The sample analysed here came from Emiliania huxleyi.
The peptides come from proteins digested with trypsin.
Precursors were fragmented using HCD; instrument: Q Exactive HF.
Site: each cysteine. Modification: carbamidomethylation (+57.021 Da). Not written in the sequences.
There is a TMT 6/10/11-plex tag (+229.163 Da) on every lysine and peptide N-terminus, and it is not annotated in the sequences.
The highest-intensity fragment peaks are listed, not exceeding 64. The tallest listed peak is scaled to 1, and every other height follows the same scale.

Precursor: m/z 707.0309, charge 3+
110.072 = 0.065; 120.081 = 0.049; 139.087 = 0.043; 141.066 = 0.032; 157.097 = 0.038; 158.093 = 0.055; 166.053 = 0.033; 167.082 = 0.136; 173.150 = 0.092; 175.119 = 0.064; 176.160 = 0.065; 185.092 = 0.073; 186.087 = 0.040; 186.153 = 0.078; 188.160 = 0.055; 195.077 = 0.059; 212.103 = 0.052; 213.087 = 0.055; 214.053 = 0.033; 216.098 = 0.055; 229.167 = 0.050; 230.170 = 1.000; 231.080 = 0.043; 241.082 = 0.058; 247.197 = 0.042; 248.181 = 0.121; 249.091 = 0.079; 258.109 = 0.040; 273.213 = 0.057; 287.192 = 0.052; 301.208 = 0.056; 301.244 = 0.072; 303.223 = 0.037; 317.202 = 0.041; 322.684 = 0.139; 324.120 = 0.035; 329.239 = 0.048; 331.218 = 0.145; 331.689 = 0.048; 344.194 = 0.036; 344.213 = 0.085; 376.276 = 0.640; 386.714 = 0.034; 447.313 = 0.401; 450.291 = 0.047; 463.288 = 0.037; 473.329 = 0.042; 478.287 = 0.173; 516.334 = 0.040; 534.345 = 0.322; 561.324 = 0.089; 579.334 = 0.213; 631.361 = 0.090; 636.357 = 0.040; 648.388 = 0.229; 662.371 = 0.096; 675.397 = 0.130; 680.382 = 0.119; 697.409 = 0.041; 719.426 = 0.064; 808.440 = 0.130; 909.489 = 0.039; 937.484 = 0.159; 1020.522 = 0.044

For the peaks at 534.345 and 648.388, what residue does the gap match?
Subtraction gives 114.043, which matches the residue mass of asparagine (N) (114.043).

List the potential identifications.
- TFTTQETM(+15.99)TNANSAK (prob. 99%)

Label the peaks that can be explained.
immonium F = 120.08, NA-CO internal = 158.09, NA internal = 186.09, TN internal = 216.10, intact tag = 230.17, TM(+15.99)-H2O internal = 231.08, TM(+15.99) internal = 249.09, QE internal = 258.11, a1 = 303.22, b1 = 331.22, y1 = 376.28, y2 = 447.31, a2 = 450.29, b2 = 478.29, y3-H2O = 516.33, y3 = 534.35, b3-H2O = 561.32, b3 = 579.33, y4-NH3 = 631.36, y4 = 648.39, b4-H2O = 662.37, b4 = 680.38, y5 = 719.43, b5 = 808.44, a6 = 909.49, b6 = 937.48, b7-H2O = 1020.52

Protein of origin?
Glucose-6-phosphate isomerase (EHUX00137_LOCUS16099, A0A7S3S8E4), residues 205 to 219 (shared; other genes: 4).

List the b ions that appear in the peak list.
b1, b2, b3, b4, b5 and b6.